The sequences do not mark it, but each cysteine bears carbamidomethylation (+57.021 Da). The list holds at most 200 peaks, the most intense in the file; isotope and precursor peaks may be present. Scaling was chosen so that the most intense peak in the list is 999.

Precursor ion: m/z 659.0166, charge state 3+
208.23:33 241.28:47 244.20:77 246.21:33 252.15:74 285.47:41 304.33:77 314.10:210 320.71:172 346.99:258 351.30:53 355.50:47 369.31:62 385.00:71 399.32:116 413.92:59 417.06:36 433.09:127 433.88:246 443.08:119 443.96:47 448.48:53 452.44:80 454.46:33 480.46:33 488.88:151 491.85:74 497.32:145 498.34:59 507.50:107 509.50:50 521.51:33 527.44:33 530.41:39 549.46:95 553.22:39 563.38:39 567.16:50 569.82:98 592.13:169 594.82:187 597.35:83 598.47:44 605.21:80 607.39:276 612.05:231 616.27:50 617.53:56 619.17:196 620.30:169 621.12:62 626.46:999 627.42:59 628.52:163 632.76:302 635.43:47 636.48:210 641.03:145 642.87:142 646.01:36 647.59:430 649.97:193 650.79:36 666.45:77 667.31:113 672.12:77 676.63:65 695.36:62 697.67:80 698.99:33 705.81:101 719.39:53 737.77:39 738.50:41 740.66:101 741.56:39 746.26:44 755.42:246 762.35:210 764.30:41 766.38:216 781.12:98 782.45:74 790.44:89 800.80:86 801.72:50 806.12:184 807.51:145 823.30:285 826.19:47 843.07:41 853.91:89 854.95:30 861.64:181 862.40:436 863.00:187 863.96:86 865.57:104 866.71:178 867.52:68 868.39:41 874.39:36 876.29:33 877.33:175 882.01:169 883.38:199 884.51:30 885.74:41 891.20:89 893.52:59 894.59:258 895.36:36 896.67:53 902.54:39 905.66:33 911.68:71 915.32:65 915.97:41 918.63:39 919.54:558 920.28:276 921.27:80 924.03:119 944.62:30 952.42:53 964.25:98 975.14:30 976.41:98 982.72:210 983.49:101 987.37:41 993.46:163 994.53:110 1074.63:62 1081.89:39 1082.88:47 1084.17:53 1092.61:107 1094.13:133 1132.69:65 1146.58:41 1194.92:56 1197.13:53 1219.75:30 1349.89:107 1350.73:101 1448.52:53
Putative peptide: HNLSNGSALVVQEPPREK
Probability: 99%
Mods: none
Elemental formula: C84H139N27O28
Calculated monoisotopic mass: 1974.0283 Da
Error: -0.2 ppm
Share of listed intensity explained: 29%
Cleavages seen: 11 of 17
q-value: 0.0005
Observed mass: 1974.028 Da
Ions assigned: 252.15 -> b2, 399.32 -> y10+++, 452.44 -> b4, 497.32 -> b10++, 626.46 -> y5, 627.42 -> y5 iso1, 705.81 -> y13++, 755.42 -> y6, 762.35 -> y14++, 806.12 -> y15++, 862.40 -> y16++, 865.57 -> y7-H2O, 883.38 -> y7, 884.51 -> y7 iso1, 894.59 -> b9, 919.54 -> y17++, 982.72 -> y8, 993.46 -> b10, 994.53 -> b10 iso1, 1092.61 -> b11, 1349.89 -> b13, 1350.73 -> b13 iso1

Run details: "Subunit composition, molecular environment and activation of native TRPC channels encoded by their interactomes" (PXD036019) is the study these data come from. The study covers Mus musculus and Rattus norvegicus. Brain plasma membrane-enriched fractions solubilised in ComplexioLyte CL-47 or CL-91; anti-TRPC antibody affinity purification on Dynabeads; SDS-PAGE, lanes split at 50 kDa, in-gel tryptic digest; nanoLC C18, positive-mode DDA on LTQ Orbitrap XL or Q Exactive HF-X. Conditions of this sample: material: brain plasma membrane-enriched fraction; genotype: wild type; extract: solubilised in ComplexioLyte CL-47. Digestion: trypsin. Expect fragment mass errors of up to 0.5 m/z.